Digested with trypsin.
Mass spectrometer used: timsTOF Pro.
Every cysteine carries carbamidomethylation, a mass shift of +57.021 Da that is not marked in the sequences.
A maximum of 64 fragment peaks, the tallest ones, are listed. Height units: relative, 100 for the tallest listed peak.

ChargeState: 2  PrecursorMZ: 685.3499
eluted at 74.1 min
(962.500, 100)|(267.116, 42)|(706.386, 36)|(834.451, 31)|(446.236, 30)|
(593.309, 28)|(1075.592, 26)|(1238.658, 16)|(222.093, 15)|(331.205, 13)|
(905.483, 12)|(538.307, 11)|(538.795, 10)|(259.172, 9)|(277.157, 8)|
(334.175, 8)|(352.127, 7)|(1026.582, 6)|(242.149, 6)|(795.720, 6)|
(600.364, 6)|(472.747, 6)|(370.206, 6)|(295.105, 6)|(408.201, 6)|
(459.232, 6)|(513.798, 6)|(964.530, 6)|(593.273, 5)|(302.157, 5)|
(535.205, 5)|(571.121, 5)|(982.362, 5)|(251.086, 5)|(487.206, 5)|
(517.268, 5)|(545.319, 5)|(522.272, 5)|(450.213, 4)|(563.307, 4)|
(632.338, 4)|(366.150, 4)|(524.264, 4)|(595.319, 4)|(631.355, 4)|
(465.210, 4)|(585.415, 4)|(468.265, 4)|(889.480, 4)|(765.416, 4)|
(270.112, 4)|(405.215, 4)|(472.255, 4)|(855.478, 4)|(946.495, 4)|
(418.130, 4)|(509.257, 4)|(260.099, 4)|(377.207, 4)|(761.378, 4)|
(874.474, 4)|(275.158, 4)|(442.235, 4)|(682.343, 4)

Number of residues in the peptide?
Length: 12 residues.

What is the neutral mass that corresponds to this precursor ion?
1368.685 Da; that is (m/z − 1.00728) times 2.

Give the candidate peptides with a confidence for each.
MYLGAQLFDGVR (prob. 99%)

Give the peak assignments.
internal QL 242.149, a2 267.116, internal YL 277.157, y3 331.205, internal YLG 334.175, internal LGAQ 370.206, internal YLGA 405.215, b3 408.201, y4 446.236, b4 465.210, y9-H2O++ 472.747, y10++ 538.307, y5 593.309, y6 706.386, y7 834.451, y8 905.483, y9 962.500, y10 1075.592, y11 1238.658

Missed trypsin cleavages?
None.

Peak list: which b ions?
b3 and b4.